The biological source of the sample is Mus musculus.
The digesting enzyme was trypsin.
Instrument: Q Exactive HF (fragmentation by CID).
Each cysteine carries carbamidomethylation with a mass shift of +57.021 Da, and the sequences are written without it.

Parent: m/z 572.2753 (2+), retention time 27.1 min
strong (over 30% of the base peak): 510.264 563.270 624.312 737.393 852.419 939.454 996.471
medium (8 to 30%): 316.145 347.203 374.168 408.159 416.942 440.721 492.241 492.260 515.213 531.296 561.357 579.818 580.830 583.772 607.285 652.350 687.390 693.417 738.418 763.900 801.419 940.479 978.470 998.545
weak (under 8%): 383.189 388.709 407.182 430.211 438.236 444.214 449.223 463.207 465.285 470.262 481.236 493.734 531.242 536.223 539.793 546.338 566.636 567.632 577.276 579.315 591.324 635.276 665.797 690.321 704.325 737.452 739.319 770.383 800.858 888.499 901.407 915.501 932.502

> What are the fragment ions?
y3 +ATR 347.203, y4 +Y 510.264, y5 +N 624.312, y6 +L 737.393, y7 +D 852.419, y8 +S 939.454, y9 +G 996.471, y4-H2O 492.260, y5-NH3 607.285, y9-H2O 978.470, parent-H2O²⁺ 563.270

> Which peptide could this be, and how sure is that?
FGSDLNYATR [0.99]

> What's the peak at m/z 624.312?
The annotation at m/z 624.312 is y5, which stands for the last 5 residues (NYATR), charge 1+.

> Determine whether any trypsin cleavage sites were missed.
None present.

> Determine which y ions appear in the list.
y3, y4, y5, y6, y7, y8 and y9.